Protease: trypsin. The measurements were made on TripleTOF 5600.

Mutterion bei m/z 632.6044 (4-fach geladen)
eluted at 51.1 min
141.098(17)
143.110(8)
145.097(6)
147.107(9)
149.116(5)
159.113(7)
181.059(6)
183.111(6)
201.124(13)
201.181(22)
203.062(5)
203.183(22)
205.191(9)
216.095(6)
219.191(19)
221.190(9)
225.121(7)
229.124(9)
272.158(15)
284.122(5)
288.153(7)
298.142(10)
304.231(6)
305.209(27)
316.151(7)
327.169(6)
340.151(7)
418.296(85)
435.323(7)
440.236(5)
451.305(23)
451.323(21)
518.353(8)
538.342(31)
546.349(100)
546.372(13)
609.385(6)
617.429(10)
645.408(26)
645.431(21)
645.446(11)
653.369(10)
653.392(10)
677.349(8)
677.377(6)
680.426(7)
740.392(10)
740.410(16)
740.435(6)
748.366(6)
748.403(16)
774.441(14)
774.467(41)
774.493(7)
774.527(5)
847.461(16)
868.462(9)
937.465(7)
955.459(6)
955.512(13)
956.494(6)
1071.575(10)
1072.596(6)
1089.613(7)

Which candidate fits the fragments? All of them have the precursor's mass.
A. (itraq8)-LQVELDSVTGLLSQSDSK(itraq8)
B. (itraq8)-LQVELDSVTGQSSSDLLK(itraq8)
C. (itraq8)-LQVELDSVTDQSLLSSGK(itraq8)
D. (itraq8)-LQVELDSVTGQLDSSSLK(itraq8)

(A)
Matched b and y ions stand at 11 for A, 6 for B, 6 for C and 6 for D.

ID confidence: confident
Identified fragments: 451.323 y(1), 538.342 y(2), 653.369 y(3), 740.410 y(4), 868.462 y(5), 955.512 y(6), 418.296 b(1), 546.349 b(2), 645.431 b(3), 774.467 b(4), 1089.613 b(7), 1072.596 b(7)-NH3, 518.353 a(2), 617.429 a(3), 183.111 int. VT-H2O, 201.124 int. VT, 288.153 int. SVT, 298.142 int. LDS-H2O, 316.151 int. LDS